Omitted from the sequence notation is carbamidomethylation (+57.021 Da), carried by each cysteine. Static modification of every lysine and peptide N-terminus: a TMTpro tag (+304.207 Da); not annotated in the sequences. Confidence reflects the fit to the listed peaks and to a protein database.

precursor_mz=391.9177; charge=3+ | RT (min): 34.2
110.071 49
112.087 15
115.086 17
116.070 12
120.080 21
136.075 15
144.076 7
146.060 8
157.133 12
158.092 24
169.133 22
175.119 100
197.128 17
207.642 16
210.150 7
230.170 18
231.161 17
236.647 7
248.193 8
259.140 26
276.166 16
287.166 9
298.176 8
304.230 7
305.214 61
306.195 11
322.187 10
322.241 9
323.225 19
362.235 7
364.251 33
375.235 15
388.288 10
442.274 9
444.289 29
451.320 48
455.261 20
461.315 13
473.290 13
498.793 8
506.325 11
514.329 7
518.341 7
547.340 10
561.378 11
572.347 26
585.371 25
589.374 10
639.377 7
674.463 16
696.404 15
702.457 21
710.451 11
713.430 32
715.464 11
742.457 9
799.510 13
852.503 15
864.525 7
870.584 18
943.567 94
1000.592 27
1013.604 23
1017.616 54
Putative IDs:
1. RQLPVTR (near certain, 99%)
Formula: C45[13C]7H93N15[15N]2O13; Calculated monoisotopic mass: 1172.7314 Da; Mass error: -0.1 ppm; Explained intensity: 39%; Cleavages seen: 6 of 6; Order taken from the database: none
Fragment assignments:
110.071 49 none
112.087 15 R-NH3 immonium
115.086 17 none
116.070 12 none
120.080 21 none
136.075 15 none
144.076 7 none
146.060 8 none
157.133 12 none
158.092 24 y1-NH3
169.133 22 none
175.119 100 y1
197.128 17 none
207.642 16 none
210.150 7 none
230.170 18 none
231.161 17 b1^2
236.647 7 y4^2
248.193 8 none
259.140 26 y2-NH3
276.166 16 y2
287.166 9 none
298.176 8 PVT internal
304.230 7 none
305.214 61 tag ion
306.195 11 none
322.187 10 none
322.241 9 none
323.225 19 none
362.235 7 none
364.251 33 none
375.235 15 y3
388.288 10 none
442.274 9 none
444.289 29 none
451.320 48 none
455.261 20 y4-NH3
461.315 13 b1
473.290 13 none
498.793 8 none
506.325 11 none
514.329 7 none
518.341 7 none
547.340 10 none
561.378 11 a2
572.347 26 b2-NH3
585.371 25 y5
589.374 10 b2
639.377 7 none
674.463 16 a3
696.404 15 y6-NH3
702.457 21 b3
710.451 11 none
713.430 32 y6
715.464 11 none
742.457 9 none
799.510 13 b4
852.503 15 none
864.525 7 none
870.584 18 none
943.567 94 none
1000.592 27 none
1013.604 23 none
1017.616 54 none

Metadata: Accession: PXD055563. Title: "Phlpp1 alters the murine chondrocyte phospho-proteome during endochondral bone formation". The sample is from Mus musculus. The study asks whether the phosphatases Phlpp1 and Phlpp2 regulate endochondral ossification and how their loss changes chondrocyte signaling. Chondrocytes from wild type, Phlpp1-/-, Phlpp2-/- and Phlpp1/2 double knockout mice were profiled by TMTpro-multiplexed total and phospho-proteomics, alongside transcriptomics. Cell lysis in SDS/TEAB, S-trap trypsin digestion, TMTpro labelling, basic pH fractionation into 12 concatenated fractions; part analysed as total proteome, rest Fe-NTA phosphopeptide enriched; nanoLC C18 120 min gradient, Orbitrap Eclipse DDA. Protease for the digest: trypsin.